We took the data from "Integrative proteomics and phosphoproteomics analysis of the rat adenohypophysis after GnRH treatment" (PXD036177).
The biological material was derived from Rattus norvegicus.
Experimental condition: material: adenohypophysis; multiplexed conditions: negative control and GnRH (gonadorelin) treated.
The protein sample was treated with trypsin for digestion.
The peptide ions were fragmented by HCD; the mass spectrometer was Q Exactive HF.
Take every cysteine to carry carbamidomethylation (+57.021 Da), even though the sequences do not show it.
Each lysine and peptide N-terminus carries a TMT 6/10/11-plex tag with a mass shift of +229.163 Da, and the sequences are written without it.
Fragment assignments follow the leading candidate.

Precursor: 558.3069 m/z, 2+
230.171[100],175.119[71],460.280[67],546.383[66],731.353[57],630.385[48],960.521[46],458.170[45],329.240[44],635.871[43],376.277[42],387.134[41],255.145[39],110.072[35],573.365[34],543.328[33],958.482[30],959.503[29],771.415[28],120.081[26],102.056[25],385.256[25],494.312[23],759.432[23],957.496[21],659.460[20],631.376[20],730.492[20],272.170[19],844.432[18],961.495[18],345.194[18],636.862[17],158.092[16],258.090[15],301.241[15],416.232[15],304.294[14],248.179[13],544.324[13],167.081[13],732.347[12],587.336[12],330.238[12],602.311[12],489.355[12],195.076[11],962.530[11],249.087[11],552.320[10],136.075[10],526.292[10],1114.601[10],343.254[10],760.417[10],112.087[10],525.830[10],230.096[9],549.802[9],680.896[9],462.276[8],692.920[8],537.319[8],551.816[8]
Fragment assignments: y1 at 175.119; y2 at 272.170; y3 at 385.256; y6 at 771.415; b1 at 345.194; b2 at 416.232; b3 at 602.311; b4 at 731.353; b5 at 844.432; y1-NH3 at 158.092; y2-NH3 at 255.145; immonium E at 102.056; immonium R-NH3 at 112.087; intact tag at 230.171
Candidate peptides:
- DAWEIPR, near certain
Mods: only the fixed ones
Theoretical neutral mass: 1114.5974 Da
Mass error: +1.7 ppm
Explained intensity: 29%
Bonds covered: 6 of 6
Stretches of unproven order: none